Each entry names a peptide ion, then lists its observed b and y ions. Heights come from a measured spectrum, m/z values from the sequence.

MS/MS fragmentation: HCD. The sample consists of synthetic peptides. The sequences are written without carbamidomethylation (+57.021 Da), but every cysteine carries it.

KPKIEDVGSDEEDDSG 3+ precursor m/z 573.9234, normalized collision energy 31
163.071(829) <y2>
226.155(190) <b2>
278.098(70) <y3>
354.250(30) <b3>
356.205(100) <b6(2+)>
393.125(20) <y4>
405.740(130) <b7(2+)>
434.250(60) <b8(2+)>
467.334(70) <b4>
477.766(90) <b9(2+)>
535.280(639) <b10(2+)>
596.377(80) <b5>
599.801(769) <b11(2+)>
664.322(500) <b12(2+)>
711.404(230) <b6>
721.836(539) <b13(2+)>
779.349(999) <b14(2+)>
810.472(230) <b7>
822.865(60) <b15(2+)>
867.493(110) <b8>
954.525(90) <b9>
1069.552(100) <b10>
1198.595(60) <b11>

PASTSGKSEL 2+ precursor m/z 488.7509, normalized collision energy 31
132.102(100) <y1>
169.097(999) <b2>
256.129(280) <b3>
423.204(180) <b9(2+)>
444.209(60) <b5>
476.271(100) <y4>
533.293(290) <y5>
620.325(380) <y6>
629.325(100) <b7>
721.373(240) <y7>
808.405(759) <y8>
879.442(679) <y9>

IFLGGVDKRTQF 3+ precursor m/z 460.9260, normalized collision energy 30
166.086(290) <y1>
261.160(190) <b2>
340.198(30) <y5(2+)>
397.711(30) <y6(2+)>
447.246(30) <y7(2+)>
475.756(120) <y8(2+)>
488.287(20) <b5>
504.267(569) <y9(2+)>
551.294(50) <y4>
560.809(999) <y10(2+)>
634.343(569) <y11(2+)>
679.389(150) <y5>
794.416(150) <y6>
950.505(40) <y8>
1007.527(210) <y9>

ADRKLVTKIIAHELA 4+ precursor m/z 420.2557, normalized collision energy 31
187.071(50) <b2>
203.139(120) <y2>
235.124(110) <y4(2+)>
292.679(150) <b5(2+)>
304.859(20) <b8(3+)>
342.214(140) <b6(2+)>
342.554(70) <b9(3+)>
343.172(40) <b3>
383.727(70) <y7(2+)>
392.737(80) <b7(2+)>
447.774(50) <y8(2+)>
449.614(999) <b12(3+)>
456.785(320) <b8(2+)>
469.241(60) <y4>
471.267(150) <b4>
492.628(659) <b13(3+)>
498.298(20) <y9(2+)>
513.327(160) <b9(2+)>
530.323(50) <b14(3+)>
536.326(60) <y14(3+)>
540.278(110) <y5>
547.832(20) <y10(2+)>
569.869(40) <b10(2+)>
584.352(100) <b5>
605.388(170) <b11(2+)>
653.362(80) <y6>
673.917(420) <b12(2+)>
683.420(140) <b6>
738.438(70) <b13(2+)>
766.446(60) <y7>
784.468(70) <b7>

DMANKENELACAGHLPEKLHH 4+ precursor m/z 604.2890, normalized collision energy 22
156.077(111) <y1>
247.075(111) <b2>
433.552(111) <y11(3+)>
457.231(166) <y12(3+)>
466.693(278) <b8(2+)>
494.926(111) <y13(3+)>
523.235(166) <b9(2+)>
534.291(111) <y9(2+)>
558.753(111) <b10(2+)>
569.809(166) <y10(2+)>
649.825(555) <y11(2+)>
685.343(943) <y12(2+)>
699.681(166) <y18(3+)>
723.360(999) <y19(3+)>
741.885(278) <y13(2+)>
760.410(55) <y6>
932.378(222) <b8>

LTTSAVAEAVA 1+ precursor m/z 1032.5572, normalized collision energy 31
215.139(289) <b2>
460.240(698) <y5>
474.256(999) <b5>
573.324(855) <b6>
644.361(518) <b7>
773.404(518) <b8>
844.441(566) <b9>

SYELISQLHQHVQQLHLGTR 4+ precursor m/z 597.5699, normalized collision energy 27
251.103(450) <b2>
292.169(30) <y5(2+)>
333.188(50) <y3>
380.145(320) <b3>
446.272(50) <y4>
476.770(20) <y8(2+)>
485.264(30) <y12(3+)>
493.229(130) <b4>
522.959(60) <y13(3+)>
526.304(50) <y9(2+)>
565.645(50) <y14(3+)>
583.331(80) <y5>
594.655(829) <y15(3+)>
600.306(20) <b10(2+)>
606.313(20) <b5>
632.350(799) <y16(3+)>
658.863(60) <y11(2+)>
670.045(709) <y17(3+)>
696.415(40) <y6>
713.059(999) <y18(3+)>
718.370(10) <b12(2+)>
727.392(160) <y12(2+)>
767.413(20) <y19(3+)>
783.934(100) <y13(2+)>
824.474(30) <y7>
847.964(40) <y14(2+)>
891.480(280) <y15(2+)>
948.022(90) <y16(2+)>
952.532(40) <y8>

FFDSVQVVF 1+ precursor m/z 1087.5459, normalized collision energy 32
166.086(80) <y1>
265.155(130) <y2>
295.144(689) <b2>
410.171(999) <b3>
492.282(50) <y4>
497.203(619) <b4>
596.271(360) <b5>
724.330(340) <b6>
823.398(170) <b7>
922.467(20) <b8>

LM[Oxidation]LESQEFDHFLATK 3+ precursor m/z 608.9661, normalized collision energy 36
147.113(577) <y1>
248.160(615) <y2>
261.127(999) <b2>
319.198(500) <y3>
358.708(115) <y6(2+)>
374.211(115) <b3>
416.222(38) <y7(2+)>
432.282(346) <y4>
489.756(77) <y8(2+)>
554.277(77) <y9(2+)>
579.350(423) <y5>
618.306(77) <y10(2+)>
661.822(269) <y11(2+)>
716.409(384) <y6>
726.344(115) <y12(2+)>
782.886(77) <y13(2+)>
789.369(77) <b13(2+)>
831.436(269) <y7>
978.504(307) <y8>
1107.547(307) <y9>
1322.638(230) <y11>
1451.680(38) <y12>